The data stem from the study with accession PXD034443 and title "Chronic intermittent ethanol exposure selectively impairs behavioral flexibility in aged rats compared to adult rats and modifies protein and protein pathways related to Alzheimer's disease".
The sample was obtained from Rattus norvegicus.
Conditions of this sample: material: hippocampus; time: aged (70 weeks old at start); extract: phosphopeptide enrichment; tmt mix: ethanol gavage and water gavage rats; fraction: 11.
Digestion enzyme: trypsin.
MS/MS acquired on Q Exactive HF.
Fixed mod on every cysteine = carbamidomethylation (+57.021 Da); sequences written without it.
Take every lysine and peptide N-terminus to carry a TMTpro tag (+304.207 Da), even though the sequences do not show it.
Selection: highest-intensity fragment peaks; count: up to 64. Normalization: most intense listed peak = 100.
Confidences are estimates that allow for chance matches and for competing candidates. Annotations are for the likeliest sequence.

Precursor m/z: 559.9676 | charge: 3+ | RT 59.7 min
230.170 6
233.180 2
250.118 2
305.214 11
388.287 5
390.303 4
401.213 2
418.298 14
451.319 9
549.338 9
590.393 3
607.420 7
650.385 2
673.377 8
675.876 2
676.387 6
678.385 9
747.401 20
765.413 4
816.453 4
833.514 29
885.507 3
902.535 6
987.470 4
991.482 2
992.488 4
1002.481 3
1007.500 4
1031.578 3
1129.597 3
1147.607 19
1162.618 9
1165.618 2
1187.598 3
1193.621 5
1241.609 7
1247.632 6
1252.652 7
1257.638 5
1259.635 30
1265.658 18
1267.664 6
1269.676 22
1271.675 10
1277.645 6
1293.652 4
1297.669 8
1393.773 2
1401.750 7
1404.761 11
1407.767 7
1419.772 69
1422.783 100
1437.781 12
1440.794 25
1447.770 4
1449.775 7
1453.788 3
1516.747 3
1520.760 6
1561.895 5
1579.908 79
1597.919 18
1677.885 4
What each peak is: 833.514 [y4]; 747.401 [b4-H3PO4]; 418.298 [b1]; 305.214 [cleaved tag]; 1162.618 [y7-H3PO4]; 678.385 [b3]; 549.338 [b2]; 451.319 [y1]; 607.420 [y2]; 902.535 [y5-H3PO4]; 390.303 [a1]; 1677.885 [precursor]; 590.393 [y2-NH3]; 1031.578 [y6-H3PO4]; 1129.597 [b7-H3PO4]; 650.385 [a3]
Assignment: IMES[+79.9663]PERK (confidence 0.99)
Chemical formula: C57[13C]14H123N14[15N]4O23PS | Monoisotopic mass: 1676.8818 Da | Error: -0.5 ppm | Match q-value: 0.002 | From protein: Disks large-associated protein 2 (Dlgap2, P97837) | Organism: Rattus norvegicus | Precursor neutral mass: 1676.881 Da